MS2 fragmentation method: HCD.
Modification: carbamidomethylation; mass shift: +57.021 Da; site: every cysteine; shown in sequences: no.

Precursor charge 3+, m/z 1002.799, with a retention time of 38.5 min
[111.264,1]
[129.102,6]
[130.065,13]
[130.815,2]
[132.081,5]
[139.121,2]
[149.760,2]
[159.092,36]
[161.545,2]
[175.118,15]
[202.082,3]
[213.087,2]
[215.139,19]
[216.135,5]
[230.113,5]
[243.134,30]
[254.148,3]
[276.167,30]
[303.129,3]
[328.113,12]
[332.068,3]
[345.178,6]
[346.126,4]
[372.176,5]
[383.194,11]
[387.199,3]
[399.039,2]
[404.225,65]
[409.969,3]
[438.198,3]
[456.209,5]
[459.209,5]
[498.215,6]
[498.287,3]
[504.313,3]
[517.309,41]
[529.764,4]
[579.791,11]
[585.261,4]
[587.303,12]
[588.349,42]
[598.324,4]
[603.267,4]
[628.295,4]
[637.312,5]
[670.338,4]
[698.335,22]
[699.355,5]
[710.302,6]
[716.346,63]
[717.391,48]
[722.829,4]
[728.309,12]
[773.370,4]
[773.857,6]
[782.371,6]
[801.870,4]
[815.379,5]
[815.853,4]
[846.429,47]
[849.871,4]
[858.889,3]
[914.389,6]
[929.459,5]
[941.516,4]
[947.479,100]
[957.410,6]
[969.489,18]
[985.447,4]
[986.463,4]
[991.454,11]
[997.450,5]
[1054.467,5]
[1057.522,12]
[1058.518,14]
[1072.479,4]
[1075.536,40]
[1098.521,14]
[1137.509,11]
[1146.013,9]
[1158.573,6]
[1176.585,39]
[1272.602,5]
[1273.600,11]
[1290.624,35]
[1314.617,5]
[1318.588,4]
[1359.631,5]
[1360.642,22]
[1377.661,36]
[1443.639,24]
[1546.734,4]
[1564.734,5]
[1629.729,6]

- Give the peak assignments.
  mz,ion
947.479,y8+
404.225,y3+
716.346,b6+
717.391,y6+
846.429,y7+
588.349,y5+
517.309,y4+
1075.536,y9+
1176.585,y10+
159.092,imm W
1377.661,y12+
1290.624,y11+
276.167,y2+
243.134,b2+
1443.639,b13+
1360.642,y12-NH3+
698.335,b6-H2O+
215.139,a2+
969.489,b9+
175.118,y1+
1098.521,b10+
1058.518,y9-NH3+
1057.522,y9-H2O+
328.113,EES-H2O internal
587.303,b5+
579.791,y10-H2O++
1137.509,y20-NH3++
383.194,EPGV internal
1273.600,y11-NH3+
1146.013,y20++
498.215,PGVED internal
345.178,ESK internal
773.857,y13-NH3++
782.371,y13++
1158.573,y10-H2O+
1629.729,b14+
957.410,b17-H2O++
1314.617,b12+
216.135,SK internal
230.113,TQ internal
459.209,b4+
1359.631,y12-H2O+
637.312,y11-NH3++
372.176,b3+
815.379,b14++
929.459,y8-H2O+
1272.602,y11-H2O+
1546.734,y13-NH3+
849.871,b15-H2O++
1072.479,b19-NH3++
529.764,y9-NH3++
773.370,y13-H2O++
346.126,EES internal
858.889,b15++
387.199,y3-NH3+
303.129,SNT internal
254.148,PGV internal
202.082,SN internal

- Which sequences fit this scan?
  IEESKEPGVEDTEWSNTQTEEAIQTR
Posterior probability: 99%
Other candidates: n/a

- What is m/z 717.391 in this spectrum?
  The signal at m/z 717.391 is annotated y6+: the last 6 residues (EAIQTR), charge 1+.

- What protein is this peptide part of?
  Serine/threonine-protein kinase VRK1 (VRK1, Q99986), residues 362 to 387.